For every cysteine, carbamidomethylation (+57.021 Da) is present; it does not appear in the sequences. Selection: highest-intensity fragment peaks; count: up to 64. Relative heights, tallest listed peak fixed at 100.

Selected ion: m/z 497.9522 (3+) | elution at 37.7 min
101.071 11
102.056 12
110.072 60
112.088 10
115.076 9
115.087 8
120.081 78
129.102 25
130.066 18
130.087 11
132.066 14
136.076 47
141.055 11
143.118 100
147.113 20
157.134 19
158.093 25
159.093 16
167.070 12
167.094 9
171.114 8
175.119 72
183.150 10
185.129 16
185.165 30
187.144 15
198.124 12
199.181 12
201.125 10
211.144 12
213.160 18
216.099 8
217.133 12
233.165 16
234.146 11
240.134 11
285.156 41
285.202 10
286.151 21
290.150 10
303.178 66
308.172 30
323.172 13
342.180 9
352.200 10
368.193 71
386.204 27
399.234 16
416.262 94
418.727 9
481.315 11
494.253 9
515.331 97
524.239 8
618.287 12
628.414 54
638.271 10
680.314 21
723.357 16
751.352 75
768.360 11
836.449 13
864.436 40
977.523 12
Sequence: LGHWGEAIIVLGAR
Certainty: very strong
Modified residues: none; Mass error: -0.7 ppm; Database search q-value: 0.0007; Order not fixed by the main ion series: L1-G2, G5-E6, G12-A13
Marked peaks: imm E at 102.056; imm H at 110.072; imm R-NH3 at 112.088; a2 at 143.118; internal AI-CO at 157.134; y1-NH3 at 158.093; imm W at 159.093; b2 at 171.114; y1 at 175.119; internal AI at 185.129; internal IV-CO at 185.165; internal IV at 213.160; y3-NH3 at 286.151; y3 at 303.178; b3 at 308.172; y4-NH3 at 399.234; y4 at 416.262; b4 at 494.253; y5 at 515.331; y6 at 628.414; b6 at 680.314; a7 at 723.357; b7 at 751.352; b8 at 864.436; b9 at 977.523

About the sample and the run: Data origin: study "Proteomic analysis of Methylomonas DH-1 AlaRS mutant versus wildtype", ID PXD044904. Species sampled: Methylomonas sp. The study asks why a single-point mutation (L219M) in alanyl-tRNA synthetase raises lactate tolerance in the methanotroph Methylomonas sp. DH-1. Whole-cell proteomes of strains carrying wild-type AlaRS or AlaRS L219M were compared under normal growth and lactate stress. Sample details: strain: DH-1; material: cells; medium: nitrate mineral salts medium with 20% methane. Protein cleavage by trypsin. Precursors were fragmented using HCD; instrument: Q Exactive Plus.